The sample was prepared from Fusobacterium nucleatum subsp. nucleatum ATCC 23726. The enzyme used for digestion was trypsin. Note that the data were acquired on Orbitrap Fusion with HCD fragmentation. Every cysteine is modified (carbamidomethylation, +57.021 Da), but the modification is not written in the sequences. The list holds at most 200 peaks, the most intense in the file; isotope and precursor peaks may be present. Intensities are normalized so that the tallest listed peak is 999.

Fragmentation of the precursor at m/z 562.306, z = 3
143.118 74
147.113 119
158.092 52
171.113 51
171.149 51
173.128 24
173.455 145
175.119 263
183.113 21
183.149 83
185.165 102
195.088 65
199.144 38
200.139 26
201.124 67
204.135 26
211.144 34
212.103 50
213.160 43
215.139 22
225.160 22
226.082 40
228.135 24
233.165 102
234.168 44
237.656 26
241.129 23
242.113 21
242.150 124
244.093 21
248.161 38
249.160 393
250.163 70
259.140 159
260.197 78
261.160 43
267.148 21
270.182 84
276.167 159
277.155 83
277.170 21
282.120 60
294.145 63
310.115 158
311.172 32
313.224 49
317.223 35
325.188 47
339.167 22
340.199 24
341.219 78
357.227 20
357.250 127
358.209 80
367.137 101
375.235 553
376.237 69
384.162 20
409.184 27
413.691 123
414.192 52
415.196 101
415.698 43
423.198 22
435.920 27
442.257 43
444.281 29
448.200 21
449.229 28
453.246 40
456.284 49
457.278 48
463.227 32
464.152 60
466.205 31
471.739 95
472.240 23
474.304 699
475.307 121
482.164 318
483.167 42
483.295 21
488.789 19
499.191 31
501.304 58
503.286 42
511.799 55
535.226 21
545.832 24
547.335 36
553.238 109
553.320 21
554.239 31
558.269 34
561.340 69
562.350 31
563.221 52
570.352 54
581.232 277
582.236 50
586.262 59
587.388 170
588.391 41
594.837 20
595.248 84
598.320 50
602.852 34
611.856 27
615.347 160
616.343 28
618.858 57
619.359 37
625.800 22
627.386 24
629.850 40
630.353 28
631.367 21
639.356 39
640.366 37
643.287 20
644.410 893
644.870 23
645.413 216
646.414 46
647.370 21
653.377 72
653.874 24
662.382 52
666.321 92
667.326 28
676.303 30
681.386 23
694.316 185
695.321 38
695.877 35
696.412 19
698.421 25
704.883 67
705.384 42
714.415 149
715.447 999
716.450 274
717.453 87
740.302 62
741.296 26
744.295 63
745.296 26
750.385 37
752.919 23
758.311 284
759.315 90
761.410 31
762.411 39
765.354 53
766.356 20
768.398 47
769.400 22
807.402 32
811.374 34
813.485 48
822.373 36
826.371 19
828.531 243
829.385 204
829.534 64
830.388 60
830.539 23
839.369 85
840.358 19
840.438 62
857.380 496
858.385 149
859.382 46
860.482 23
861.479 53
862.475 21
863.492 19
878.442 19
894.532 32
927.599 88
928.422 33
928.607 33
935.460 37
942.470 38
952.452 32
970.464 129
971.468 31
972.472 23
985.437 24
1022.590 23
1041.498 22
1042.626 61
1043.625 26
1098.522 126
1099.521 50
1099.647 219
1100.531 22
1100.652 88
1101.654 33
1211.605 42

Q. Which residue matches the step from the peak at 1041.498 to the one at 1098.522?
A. The residue matching the gap of 57.024 is glycine (G), residue mass 57.021.

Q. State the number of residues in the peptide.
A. 16 residues.

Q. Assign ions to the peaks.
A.
175.119 → y1 +R
276.167 → y2 +T
375.235 → y3 +V
474.304 → y4 +V
237.656 → y4++
587.388 → y5 +L
644.410 → y6 +G
715.447 → y7 +A
828.531 → y8 +I
927.599 → y9 +V
1042.626 → y10 +D
1099.647 → y11 +G
618.858 → y12++ +H
647.370 → y13++ +G
704.883 → y14++ +N[Deamidated]
277.155 → b2 +YL
586.262 → b5 +N[Deamidated]GH
643.287 → b6 +G
758.311 → b7 +D
857.380 → b8 +V
970.464 → b9 +I
1041.498 → b10 +A
1098.522 → b11 +G
1211.605 → b12 +L
158.092 → y1-NH3
357.227 → y3-H2O
358.209 → y3-NH3
457.278 → y4-NH3
627.386 → y6-NH3
698.421 → y7-NH3
695.877 → y14-H2O++
740.302 → b7-H2O
839.369 → b8-H2O
840.358 → b8-NH3
952.452 → b9-H2O
249.160 → a2
558.269 → a5
829.385 → a8
942.470 → a9
143.118 → GL-CO internal
171.113 → GL internal
171.149 → VV-CO internal
173.128 → VT-CO internal
183.113 → VT-H2O internal
185.165 → VI-CO internal
195.088 → GH internal
199.144 → VV internal
201.124 → VT internal
213.160 → VI internal
242.150 → IAG internal
270.182 → GLV internal
310.115 → N[Deamidated]GH internal
341.219 → VIAG internal
367.137 → N[Deamidated]GHG internal
409.184 → HGDV internal
423.198 → LN[Deamidated]GH internal
250.163 → a2 isotope
277.170 → y2 isotope
376.237 → y3 isotope
475.307 → y4 isotope
588.391 → y5 isotope
619.359 → y12++ isotope
645.413 → y6 isotope
646.414 → y6 2nd isotope
705.384 → y14++ isotope
716.450 → y7 isotope
717.453 → y7 2nd isotope
759.315 → b7 isotope
829.534 → y8 isotope
830.388 → a8 isotope
830.539 → y8 2nd isotope
858.385 → b8 isotope
859.382 → b8 2nd isotope
928.607 → y9 isotope
971.468 → b9 isotope
972.472 → b9 2nd isotope
1043.625 → y10 isotope
1099.521 → b11 isotope
1100.531 → b11 2nd isotope
1100.652 → y11 isotope
1101.654 → y11 2nd isotope

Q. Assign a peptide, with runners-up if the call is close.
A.
1. YLN[Deamidated]GHGDVIAGLVVTR	0.98

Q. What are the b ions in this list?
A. b2, b5, b6, b7, b8, b9, b10, b11 and b12.